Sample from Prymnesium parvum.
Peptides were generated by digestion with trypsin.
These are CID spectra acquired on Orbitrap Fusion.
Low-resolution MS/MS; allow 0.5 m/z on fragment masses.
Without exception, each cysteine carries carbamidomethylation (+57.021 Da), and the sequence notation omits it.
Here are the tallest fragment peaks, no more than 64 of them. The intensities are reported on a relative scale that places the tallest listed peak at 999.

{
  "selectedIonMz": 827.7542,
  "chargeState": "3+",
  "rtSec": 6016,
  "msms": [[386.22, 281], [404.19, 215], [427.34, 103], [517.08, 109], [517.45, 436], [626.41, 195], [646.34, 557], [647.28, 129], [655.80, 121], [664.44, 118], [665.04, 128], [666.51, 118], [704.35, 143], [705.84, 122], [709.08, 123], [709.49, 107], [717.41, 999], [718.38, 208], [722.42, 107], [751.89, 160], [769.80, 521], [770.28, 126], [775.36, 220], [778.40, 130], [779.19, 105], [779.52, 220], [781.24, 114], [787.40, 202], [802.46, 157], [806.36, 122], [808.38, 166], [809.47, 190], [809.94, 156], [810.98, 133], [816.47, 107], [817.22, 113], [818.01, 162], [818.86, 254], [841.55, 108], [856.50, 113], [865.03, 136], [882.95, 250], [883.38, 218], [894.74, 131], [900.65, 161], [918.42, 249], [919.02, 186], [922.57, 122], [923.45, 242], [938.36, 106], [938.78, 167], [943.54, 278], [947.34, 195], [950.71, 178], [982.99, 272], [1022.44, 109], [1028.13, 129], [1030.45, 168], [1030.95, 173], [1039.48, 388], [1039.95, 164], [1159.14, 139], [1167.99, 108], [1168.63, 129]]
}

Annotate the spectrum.
404.19 is y3 +EQK, 517.45 is y4 +L, 646.34 is y5 +E, 717.41 is y6 +A, 943.54 is y8 +LL, 665.04 is y11^2 +QQE, 808.38 is y14^2 +TGE, 779.52 is b7, 705.84 is b13^2, 769.80 is b14^2 +E, 882.95 is b16^2 +LL, 918.42 is b17^2 +A, 982.99 is b18^2 +E, 1039.48 is b19^2 +L, 386.22 is y3-H2O, 647.28 is y5 M+1, 718.38 is y6 M+1

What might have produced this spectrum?
LVANHMLSTGEQQELLAELEQK - confident, 99%

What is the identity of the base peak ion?
m/z 717.41 is identified as y6, representing the last 6 residues (AELEQK), charge 1+.

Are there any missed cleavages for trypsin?
None present.

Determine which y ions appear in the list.
y3, y4, y5, y6, y8, y11 and y14.

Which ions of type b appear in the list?
b7, b13, b14, b16, b17, b18 and b19.